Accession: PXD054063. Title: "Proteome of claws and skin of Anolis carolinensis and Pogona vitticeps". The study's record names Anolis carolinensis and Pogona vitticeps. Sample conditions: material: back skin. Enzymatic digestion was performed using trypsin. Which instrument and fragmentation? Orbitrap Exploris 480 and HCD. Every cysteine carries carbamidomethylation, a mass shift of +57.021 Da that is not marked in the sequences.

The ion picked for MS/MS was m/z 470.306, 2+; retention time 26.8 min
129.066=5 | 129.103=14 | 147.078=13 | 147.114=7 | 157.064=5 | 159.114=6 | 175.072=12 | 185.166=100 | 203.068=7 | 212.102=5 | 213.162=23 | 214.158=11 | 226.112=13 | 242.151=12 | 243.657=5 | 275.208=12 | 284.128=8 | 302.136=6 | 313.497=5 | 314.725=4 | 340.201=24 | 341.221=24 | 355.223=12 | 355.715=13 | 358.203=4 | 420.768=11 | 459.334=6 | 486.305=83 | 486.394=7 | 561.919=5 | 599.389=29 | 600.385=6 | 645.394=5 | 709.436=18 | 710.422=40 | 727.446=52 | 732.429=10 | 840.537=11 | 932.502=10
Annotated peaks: y1 +K at 147.11, y2 +K at 275.21, y4 +PN at 486.31, y4 2+ at 243.66, y5 +I at 599.39, y6 +Q at 727.45, y7 +I at 840.54, y7 2+ at 420.77, b2 +VI at 213.16, b3 +Q at 341.22, y1-H2O at 129.10, y6-NH3 at 710.42, y6-NH3 2+ at 355.72, a2 at 185.17, int PN at 212.10, int IQ-CO at 214.16, int IQ at 242.15, int PNK at 340.20
Best hit: VIQIPNKK, almost certain
Modifications: none; Theoretical neutral mass: 938.5913 Da; Bond coverage: 6 of 7; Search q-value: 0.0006; Precursor neutral mass: 938.597 Da; Residues the ladder does not order: P5-N6